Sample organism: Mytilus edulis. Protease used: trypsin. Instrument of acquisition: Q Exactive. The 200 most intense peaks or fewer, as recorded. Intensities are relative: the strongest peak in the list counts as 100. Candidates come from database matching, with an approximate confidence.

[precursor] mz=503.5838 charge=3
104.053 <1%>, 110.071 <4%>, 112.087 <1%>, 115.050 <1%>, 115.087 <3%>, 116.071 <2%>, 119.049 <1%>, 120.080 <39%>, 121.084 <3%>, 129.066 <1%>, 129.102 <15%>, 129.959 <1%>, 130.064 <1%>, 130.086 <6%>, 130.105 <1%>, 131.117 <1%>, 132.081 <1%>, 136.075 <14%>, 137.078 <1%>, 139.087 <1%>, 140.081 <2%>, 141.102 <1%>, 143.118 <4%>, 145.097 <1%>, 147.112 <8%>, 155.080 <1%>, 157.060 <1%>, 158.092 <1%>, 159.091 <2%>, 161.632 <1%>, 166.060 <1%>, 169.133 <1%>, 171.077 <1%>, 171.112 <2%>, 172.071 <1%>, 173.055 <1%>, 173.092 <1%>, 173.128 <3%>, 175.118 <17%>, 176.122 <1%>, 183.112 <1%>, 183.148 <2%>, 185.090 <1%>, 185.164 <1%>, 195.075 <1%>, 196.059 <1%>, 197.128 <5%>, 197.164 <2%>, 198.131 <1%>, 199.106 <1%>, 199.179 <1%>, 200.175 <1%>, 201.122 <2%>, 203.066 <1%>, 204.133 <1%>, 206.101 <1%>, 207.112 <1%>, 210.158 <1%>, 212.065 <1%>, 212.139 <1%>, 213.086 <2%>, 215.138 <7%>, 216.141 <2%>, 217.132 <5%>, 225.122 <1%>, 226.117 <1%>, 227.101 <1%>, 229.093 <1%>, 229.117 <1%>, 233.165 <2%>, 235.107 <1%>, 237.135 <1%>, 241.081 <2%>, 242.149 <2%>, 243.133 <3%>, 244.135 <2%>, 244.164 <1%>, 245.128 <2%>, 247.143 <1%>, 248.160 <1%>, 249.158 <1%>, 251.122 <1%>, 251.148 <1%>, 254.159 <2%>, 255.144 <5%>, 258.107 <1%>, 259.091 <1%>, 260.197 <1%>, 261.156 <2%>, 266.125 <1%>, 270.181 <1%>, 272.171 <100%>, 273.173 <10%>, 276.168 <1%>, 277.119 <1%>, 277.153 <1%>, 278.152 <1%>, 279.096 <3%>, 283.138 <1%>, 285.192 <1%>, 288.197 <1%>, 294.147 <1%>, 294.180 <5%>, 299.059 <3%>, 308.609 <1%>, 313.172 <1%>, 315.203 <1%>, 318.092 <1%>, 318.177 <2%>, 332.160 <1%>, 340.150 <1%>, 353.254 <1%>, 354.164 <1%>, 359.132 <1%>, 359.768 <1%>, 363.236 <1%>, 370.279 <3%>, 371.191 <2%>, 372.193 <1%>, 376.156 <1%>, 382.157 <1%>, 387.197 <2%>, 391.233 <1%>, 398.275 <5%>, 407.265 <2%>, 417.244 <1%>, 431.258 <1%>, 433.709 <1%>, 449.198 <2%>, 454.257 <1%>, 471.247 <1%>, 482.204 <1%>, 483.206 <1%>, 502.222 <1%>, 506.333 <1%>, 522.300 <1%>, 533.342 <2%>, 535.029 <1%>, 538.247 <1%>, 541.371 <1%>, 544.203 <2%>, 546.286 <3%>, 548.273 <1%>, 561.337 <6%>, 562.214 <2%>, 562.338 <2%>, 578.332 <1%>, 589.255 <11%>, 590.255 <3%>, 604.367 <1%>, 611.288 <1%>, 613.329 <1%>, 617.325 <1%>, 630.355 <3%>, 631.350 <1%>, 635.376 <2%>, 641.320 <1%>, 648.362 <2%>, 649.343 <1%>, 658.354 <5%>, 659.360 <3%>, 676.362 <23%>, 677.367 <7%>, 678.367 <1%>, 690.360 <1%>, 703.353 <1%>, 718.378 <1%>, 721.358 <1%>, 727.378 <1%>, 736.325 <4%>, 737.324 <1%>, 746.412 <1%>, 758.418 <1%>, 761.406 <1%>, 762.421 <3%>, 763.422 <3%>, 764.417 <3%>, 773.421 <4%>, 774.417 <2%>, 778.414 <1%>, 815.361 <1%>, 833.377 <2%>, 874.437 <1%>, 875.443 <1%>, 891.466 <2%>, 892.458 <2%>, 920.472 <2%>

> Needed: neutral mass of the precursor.
Multiplying (m/z − 1.00728) by 3 gives a neutral mass of 1507.730 Da.

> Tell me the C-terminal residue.
Arginine (R).

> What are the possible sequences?
KVGIYDPFSDDPR (99%)

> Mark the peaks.
imm. R-NH3: 112.09
imm. F: 120.08
imm. F 13C: 121.08
imm. Y: 136.08
imm. Y 13C: 137.08
int. GI-CO: 143.12
y1-NH3: 158.09
int. GI: 171.11
y1: 175.12
y1 13C: 176.12
int. DP-CO: 185.09
a2: 200.18
int. SD: 203.07
int. FS-CO: 207.11
b2-H2O: 210.16
int. DP: 213.09
int. PF-CO: 217.13
int. FS: 235.11
int. PF: 245.13
int. IY-CO: 249.16
y2-H2O: 254.16
y2-NH3: 255.14
int. VGI: 270.18
y2: 272.17
y2 13C: 273.17
int. IY: 277.15
int. YD: 279.10
b3: 285.19
int. SDD: 318.09
int. PFS: 332.16
a4: 370.28
y3: 387.20
b4: 398.28
int. GIYD: 449.20
a5: 533.34
b5: 561.34
int. PFSDD: 562.21
b5 13C: 562.34
y5: 589.26
y5 13C: 590.26
b6-H2O: 658.35
b6-H2O 13C: 659.36
b6: 676.36
b6 13C: 677.37
b6 13C2: 678.37
y6: 736.33
y6 13C: 737.32
b7: 773.42
b7 13C: 774.42
y7-H2O: 815.36
y7: 833.38

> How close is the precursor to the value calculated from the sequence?
With a calculated m/z of 503.5842, the error comes to -0.8 ppm.

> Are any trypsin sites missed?
The missed-cleavage count is 1, with no cut after K1.